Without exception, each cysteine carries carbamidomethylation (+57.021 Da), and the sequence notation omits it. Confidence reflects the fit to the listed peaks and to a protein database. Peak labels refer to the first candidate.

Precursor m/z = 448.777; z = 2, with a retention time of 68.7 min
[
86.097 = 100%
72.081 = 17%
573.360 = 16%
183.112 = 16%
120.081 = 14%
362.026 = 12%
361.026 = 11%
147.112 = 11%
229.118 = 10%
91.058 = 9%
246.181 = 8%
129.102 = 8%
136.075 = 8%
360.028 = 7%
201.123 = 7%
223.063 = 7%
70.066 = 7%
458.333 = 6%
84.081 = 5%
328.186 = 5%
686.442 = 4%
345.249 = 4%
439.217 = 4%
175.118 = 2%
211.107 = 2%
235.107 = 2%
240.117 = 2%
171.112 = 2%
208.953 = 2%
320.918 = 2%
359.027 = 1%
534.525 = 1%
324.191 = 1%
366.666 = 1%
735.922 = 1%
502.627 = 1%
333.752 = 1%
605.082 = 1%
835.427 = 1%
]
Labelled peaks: 147.112 = y1 +K | 246.181 = y2 +V | 345.249 = y3 +V | 458.333 = y4 +L | 573.360 = y5 +D | 686.442 = y6 +I | 211.107 = b2 +[-17.0265]-QV | 324.191 = b3 +I | 439.217 = b4 +D | 129.102 = y1-18 | 183.112 = a2 | 201.123 = int(ID-28) | 229.118 = int(ID) | 328.186 = int(VID) | 72.081 = imm(V) | 84.081 = imm(K-17) | 86.097 = imm(L/I)
Candidate sequences: {"[-17.0265]-QVIDLVVK": "almost certain"}
Modified residues: cyclisation to pyroglutamate on the N-terminus
Elemental formula: C42H73N9O12
Calculated monoisotopic mass: 895.5379 Da
Explained intensity: 71%
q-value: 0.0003
Measured neutral mass: 895.539 Da
Order not fixed by the main ion series: Q1-V2

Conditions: For digestion, trypsin was used. Measured on Q Exactive HF.